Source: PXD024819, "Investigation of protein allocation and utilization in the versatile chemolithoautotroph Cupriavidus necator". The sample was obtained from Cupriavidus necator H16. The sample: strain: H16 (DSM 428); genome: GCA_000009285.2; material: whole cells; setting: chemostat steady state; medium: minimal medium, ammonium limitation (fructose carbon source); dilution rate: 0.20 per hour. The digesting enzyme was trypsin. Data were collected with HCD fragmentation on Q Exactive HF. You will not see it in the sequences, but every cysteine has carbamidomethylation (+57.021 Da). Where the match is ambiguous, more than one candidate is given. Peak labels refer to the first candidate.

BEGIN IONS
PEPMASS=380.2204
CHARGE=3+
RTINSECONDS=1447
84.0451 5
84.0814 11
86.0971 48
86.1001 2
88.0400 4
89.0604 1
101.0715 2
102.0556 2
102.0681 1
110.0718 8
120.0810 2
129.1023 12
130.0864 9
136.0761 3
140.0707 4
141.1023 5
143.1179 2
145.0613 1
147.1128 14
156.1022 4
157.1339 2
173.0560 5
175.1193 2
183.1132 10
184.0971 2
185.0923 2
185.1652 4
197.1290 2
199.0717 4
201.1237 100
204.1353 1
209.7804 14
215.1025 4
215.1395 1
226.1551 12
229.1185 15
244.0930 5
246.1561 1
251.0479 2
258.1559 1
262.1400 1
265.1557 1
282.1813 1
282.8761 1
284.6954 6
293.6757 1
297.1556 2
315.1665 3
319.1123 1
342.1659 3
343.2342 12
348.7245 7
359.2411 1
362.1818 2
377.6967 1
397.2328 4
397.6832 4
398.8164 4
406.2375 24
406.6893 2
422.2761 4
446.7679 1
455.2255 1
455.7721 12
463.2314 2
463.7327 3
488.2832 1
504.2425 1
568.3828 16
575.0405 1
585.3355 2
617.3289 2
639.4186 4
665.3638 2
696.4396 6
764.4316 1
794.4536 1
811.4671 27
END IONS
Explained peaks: 201.12 -> a(2) | 86.10 -> immonium L/I | 811.47 -> y(8) | 406.24 -> y(8)^2 | 568.38 -> y(5) | 229.12 -> b(2) | 147.11 -> y(1) | 129.10 -> y(1)-H2O | 455.77 -> y(9)^2 | 226.16 -> PK internal | 343.23 -> y(3) | 84.08 -> immonium K-NH3 | 130.09 -> y(1)-NH3 | 348.72 -> y(7)^2 | 696.44 -> y(7) | 284.70 -> y(5)^2 | 244.09 -> DGA internal | 173.06 -> DG internal | 88.04 -> a(1) | 215.10 -> VD internal | 397.23 -> y(8)-H2O^2 | 639.42 -> y(6) | 422.28 -> PKPV internal | 197.13 -> PV internal | 145.06 -> DG-CO internal | 446.77 -> y(9)-H2O^2
Peptide matches:
#1 DLVDGAPKPVK 0.99
Molecular formula: C51H87N13O16; Theoretical neutral mass: 1137.6394 Da; Precursor mass error: -0.0 ppm; Share of listed intensity explained: 73%; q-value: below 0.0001; Protein match: Large ribosomal subunit protein bL12 (rplL, Q0K605); Position in protein: 89-99; Measured neutral mass: 1137.639 Da